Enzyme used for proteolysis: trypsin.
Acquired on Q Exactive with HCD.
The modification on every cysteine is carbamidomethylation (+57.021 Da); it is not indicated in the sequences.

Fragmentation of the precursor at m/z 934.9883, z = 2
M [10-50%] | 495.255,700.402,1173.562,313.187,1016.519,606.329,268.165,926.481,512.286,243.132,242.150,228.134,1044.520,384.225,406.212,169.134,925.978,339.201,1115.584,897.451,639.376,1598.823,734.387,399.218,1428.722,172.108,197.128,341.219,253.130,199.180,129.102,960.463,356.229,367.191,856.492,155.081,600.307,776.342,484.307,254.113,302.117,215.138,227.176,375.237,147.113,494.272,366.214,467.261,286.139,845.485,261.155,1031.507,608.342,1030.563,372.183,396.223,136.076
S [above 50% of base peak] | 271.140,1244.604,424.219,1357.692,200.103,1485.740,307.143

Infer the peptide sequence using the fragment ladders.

Precursor m/z = 934.9883, charge = 2+, neutral mass = 1867.962 Da.

y ladder as read from the C-terminus, with water plus a proton (19.018) as the base:
y1 147.113: +128.095 = K
y2 307.143: +160.030 = C(+57.02)
y3 406.212: +99.069 = V
y5 606.329: +200.117 = tentatively L/I + S, or T + V, order unknown
y6 734.387: +128.058 = Q
y7 897.451: +163.064 = Y
y8 1044.520: +147.069 = F
y9 1173.562: +129.042 = E
y10 1244.604: +71.042 = A
y11 1357.692: +113.088 = L/I
y12 1428.722: +71.030 = A
y13 1485.740: +57.018 = G
y14 1598.823: +113.083 = L/I
Remainder from the last y ion to MH+: 270.15 = tentatively N + R, order unknown

b ions: N-terminus first, starting mass one proton (1.007):
b2 200.103: +199.096 = tentatively A + Q, order unknown
b3 271.140: +71.037 = A
b4 384.225: +113.085 = L/I
b(n) 512.286: +128.061 = tentatively Q, or A + G, order unknown

Combined: [199.096]ALGALAEFYQ[200.117]VCK. These steps give only the mass of each gap. Read L as L or I.

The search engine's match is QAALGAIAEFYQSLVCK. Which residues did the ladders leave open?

199.096: QA, 199.096 by calculation
200.117: SL, 200.116 by calculation
Peptide mass: 1867.950 Da (calculated).

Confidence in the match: good
Ions assigned:
m/z 271.140: b3
m/z 1244.604: y10
m/z 424.219: b5-NH3
m/z 1357.692: y11
m/z 200.103: b2
m/z 1485.740: y13
m/z 307.143: y2
m/z 495.255: b6-NH3
m/z 1173.562: y9
m/z 313.187: AALG internal
m/z 606.329: y5
m/z 926.481: precursor-H2O++ iso1
m/z 512.286: b6
m/z 242.150: ALG internal
m/z 1044.520: y8
m/z 384.225: b4
m/z 406.212: y3
m/z 925.978: precursor-H2O++
m/z 897.451: y7
m/z 1598.823: y14
m/z 734.387: y6
m/z 1428.722: y12
m/z 172.108: a2
m/z 253.130: b3-H2O
m/z 129.102: y1-H2O
m/z 356.229: a4
m/z 254.113: b3-NH3
m/z 147.113: y1
m/z 494.272: b6-H2O
m/z 366.214: b4-H2O
m/z 608.342: b7-NH3
m/z 136.076: immonium Y